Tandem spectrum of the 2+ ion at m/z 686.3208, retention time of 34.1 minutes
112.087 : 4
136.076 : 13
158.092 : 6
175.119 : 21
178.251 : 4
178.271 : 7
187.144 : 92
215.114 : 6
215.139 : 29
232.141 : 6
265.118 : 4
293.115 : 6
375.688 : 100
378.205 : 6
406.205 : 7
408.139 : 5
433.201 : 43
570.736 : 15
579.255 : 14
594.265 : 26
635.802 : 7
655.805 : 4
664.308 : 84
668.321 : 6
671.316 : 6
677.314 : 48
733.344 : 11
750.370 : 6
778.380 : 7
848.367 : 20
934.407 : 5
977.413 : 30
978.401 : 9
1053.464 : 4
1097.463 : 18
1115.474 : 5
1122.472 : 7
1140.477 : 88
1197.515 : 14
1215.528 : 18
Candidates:
#1 TIYEDRGMSSGR [99%]
Mods: none
Elemental formula: C55H90N18O21S
Calculated monoisotopic mass: 1370.6249 Da
Bond coverage: 10 of 11
Protein: Golgin subfamily A member 7 (GOLGA7, Q7Z5G4)
Position in protein: 126-137
Annotation: 112.087 = imm R-NH3; 136.076 = imm Y; 158.092 = y1-NH3; 175.119 = y1; 187.144 = a2; 215.114 = y2-NH3; 215.139 = b2; 232.141 = y2; 265.118 = YE-CO internal; 293.115 = YE internal; 375.688 = y7 2+; 378.205 = b3; 406.205 = y4; 408.139 = YED internal; 433.201 = y8 2+; 570.736 = y10-NH3 2+; 579.255 = y10 2+; 594.265 = y6; 635.802 = y11 2+; 677.314 = prec-H2O 2+; 733.344 = y7-NH3; 750.370 = y7; 778.380 = b6; 848.367 = y8-NH3; 977.413 = y9-NH3; 1053.464 = b9; 1122.472 = b10-H2O; 1197.515 = b11

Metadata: The sample originates from Homo sapiens. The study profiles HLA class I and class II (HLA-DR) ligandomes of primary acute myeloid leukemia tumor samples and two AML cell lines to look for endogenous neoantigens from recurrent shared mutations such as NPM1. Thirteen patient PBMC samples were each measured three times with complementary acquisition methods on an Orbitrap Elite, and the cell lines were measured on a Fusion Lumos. Conditions of this sample: clinical group: acute myeloid leukemia; extract: HLA-bound peptides (immunoprecipitation). The peptides were analyzed without enzymatic digestion. How were the ions fragmented? By HCD.